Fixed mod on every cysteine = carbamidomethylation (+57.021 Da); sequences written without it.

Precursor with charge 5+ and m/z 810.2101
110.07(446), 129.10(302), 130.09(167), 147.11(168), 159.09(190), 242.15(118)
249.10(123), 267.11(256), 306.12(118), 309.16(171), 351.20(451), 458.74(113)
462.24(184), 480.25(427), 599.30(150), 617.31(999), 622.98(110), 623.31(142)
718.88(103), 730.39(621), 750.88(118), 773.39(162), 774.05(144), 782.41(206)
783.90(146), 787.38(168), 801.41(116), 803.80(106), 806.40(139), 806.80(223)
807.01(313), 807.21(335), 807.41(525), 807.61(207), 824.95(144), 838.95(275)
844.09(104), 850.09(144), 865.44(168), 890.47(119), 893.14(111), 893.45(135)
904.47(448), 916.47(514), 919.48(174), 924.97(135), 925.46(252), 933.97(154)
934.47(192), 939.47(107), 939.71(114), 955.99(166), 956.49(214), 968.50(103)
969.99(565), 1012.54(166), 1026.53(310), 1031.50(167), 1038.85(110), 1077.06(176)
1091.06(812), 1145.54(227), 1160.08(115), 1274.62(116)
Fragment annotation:
| m/z | ion |
|---|---|
| 110.07 | imm(H) |
| 129.10 | y1-H2O |
| 130.09 | y1-NH3 |
| 147.11 | y1 |
| 159.09 | imm(W) |
| 242.15 | b2 |
| 249.10 | internal-EH-H2O |
| 267.11 | internal-EH |
| 309.16 | y5++ |
| 351.20 | y3 |
| 458.74 | y7++ |
| 462.24 | y4-H2O |
| 480.25 | y4 |
| 599.30 | y5-H2O |
| 617.31 | y5 |
| 622.98 | y15+++ |
| 623.31 | y15+++ 13C |
| 730.39 | y6 |
| 750.88 | y12++ |
| 773.39 | b18+++ |
| 782.41 | b12++ |
| 787.38 | b6 |
| 806.40 | y13-NH3++ |
| 806.80 | parent-NH3^5 |
| 838.95 | b13++ |
| 865.44 | y14++ |
| 904.47 | b14++ |
| 916.47 | y7 |
| 924.97 | y15-H2O++ |
| 925.46 | y15-H2O++ 13C |
| 933.97 | y15++ |
| 934.47 | y15++ 13C |
| 969.99 | b15++ |
| 1026.53 | b16++ |
| 1031.50 | y8 |
| 1091.06 | b17++ |
| 1145.54 | y9 |
First choice: LQMEREHLLREQIMMLEHTQKVQNDWLHEGFK
Estimated probability: 0.98
Also possible: none
Molecular formula: C177H280N52O51S3; Mass error: +1.6 ppm; Bonds covered: 18 of 31

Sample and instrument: Sample from Homo sapiens. Proteins were proteolysed with trypsin. Dissociation method: HCD.